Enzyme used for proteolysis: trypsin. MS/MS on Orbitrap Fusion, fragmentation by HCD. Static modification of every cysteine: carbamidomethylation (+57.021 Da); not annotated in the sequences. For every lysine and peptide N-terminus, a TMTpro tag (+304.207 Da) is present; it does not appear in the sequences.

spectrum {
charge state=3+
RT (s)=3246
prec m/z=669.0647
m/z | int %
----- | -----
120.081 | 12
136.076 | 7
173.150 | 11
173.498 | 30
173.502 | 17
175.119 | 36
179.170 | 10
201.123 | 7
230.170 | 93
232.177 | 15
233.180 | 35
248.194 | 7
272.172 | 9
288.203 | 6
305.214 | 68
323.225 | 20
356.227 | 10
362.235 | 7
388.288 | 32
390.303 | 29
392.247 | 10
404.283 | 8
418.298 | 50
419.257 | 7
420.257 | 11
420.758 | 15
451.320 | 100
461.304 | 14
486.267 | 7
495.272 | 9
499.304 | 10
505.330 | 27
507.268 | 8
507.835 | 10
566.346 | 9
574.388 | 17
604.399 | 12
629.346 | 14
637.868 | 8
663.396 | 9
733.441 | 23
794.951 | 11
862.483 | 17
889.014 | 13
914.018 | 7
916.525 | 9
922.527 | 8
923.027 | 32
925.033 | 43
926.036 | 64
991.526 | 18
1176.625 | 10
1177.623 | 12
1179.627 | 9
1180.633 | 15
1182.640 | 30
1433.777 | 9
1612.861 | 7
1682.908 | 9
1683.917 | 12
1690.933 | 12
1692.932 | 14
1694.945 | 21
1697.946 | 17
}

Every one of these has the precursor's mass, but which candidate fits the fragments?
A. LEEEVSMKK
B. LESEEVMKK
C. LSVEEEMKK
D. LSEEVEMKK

Answer: C, LSVEEEMKK. b and y ions with a match: 4 for A, 4 for B, 8 for C and 6 for D.

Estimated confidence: 99%
Labelled peaks: y1+ (451.320), y3++ (507.835), b1+ (418.298), b2+ (505.330), b3+ (604.399), b4+ (733.441), b5+ (862.483), b6+ (991.526), a1+ (390.303), precursor-NH3+++ (663.396), cleaved tag (305.214)